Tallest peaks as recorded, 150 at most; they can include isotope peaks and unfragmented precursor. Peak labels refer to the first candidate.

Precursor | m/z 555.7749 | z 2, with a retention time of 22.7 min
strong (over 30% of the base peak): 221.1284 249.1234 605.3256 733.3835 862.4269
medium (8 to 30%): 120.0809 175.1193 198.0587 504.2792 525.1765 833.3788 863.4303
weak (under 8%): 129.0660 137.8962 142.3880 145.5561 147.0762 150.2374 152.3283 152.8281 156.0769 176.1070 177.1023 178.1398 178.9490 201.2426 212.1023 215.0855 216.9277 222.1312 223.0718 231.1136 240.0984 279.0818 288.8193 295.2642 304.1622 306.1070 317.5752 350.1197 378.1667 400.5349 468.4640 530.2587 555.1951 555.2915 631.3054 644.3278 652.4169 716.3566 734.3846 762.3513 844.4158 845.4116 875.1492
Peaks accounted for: 175.12 y1, 304.16 y2, 504.28 y4, 605.33 y5, 733.38 y6, 862.43 y7, 249.12 b2, 378.17 b3, 716.36 y6-NH3, 844.42 y7-H2O, 231.11 b2-H2O, 221.13 a2, 120.08 imm F, 222.13 a2 13C, 734.38 y6 13C, 845.41 y7-H2O 13C, 863.43 y7 13C
Interpretation: TFEQTTVER, 0.99
Mods: none | Calculated mass: 1109.5353 Da | Explained intensity: 73% | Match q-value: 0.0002 | Source protein: Ornithine carbamoyltransferase (THSYN_06105, A0A2K8U4P7) | Protein positions: 107-115 | Species: Candidatus Thiodictyon | Observed mass: 1109.535 Da
Another precursor seems to contribute: M(ox)MAMTPEER/2 at m/z 556.23, with 279.08 b2, 350.12 b3, 530.26 y4, 631.31 y5, 762.35 y6, 833.38 y7

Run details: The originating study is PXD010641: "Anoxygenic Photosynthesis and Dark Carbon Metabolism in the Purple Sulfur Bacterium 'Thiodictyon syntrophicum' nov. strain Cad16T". The biological material was derived from Candidatus Thiodictyon syntrophicum str. Cad16. Conditions of this sample: strain: Cad16T; genome: GCA_002813775.1; material: cells from in situ dialysis bag culture; medium: autotrophic Pfennig's medium II; setting: Lake Cadagno chemocline, in situ. Protein digestion was performed with trypsin. Instrument: Q Exactive; fragmentation: HCD.